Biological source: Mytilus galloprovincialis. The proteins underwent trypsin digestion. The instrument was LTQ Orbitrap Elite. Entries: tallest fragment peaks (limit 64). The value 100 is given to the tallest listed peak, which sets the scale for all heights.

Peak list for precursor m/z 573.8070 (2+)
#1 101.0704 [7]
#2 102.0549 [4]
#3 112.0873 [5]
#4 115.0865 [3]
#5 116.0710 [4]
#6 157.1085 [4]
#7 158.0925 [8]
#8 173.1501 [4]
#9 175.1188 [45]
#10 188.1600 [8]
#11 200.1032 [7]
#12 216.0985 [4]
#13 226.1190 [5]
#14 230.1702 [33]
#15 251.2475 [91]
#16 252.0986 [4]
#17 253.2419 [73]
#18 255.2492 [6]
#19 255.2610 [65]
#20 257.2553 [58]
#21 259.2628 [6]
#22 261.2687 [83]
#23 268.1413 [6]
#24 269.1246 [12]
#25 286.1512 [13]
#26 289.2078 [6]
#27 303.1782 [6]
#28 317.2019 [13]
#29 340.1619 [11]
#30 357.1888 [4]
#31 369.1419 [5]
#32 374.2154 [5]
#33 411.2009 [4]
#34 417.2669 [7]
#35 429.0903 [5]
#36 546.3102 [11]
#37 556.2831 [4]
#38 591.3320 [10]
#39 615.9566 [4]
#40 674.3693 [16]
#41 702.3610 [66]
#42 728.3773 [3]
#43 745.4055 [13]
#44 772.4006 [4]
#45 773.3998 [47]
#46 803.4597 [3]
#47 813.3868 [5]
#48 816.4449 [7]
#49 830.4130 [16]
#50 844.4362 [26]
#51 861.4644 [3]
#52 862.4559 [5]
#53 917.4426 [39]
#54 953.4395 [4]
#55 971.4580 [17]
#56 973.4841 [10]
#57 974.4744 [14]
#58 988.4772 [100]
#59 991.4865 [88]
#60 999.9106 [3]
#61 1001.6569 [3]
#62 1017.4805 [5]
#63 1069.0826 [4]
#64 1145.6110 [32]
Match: (+229.16)-SQEQAAQR (confidence 0.98)
Modifications: a TMT 6/10/11-plex tag on the N-terminus
Chemical formula: C43[13C]4H80N15[15N]O17
Intensity explained: 31%
Backbone bonds with an ion: 5 of 7
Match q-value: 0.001
Protein match: Ubiquilin-4 (MGAL_10B000573, A0A8B6EZ75)
Protein positions: 88-95
Species: Mytilus galloprovincialis
Neutral mass: 1145.599 Da
Residues whose order the peaks leave open: Q2-Q4
Explained peaks: y1+ 175.1188; y2+ 303.1782; y3+ 374.2154; y7+ 830.4130; b1+ 317.2019; b4+ 702.3610; b5+ 773.3998; b6+ 844.4362; y1-H2O+ 157.1085; y1-NH3+ 158.0925; y2-NH3+ 286.1512; y3-NH3+ 357.1888; y7-NH3+ 813.3868; a1+ 289.2078; a2+ 417.2669; a3+ 546.3102; a4+ 674.3693; a5+ 745.4055; a6+ 816.4449; immonium Q 101.0704; immonium E 102.0549; immonium R-NH3 112.0873; cleaved tag 230.1702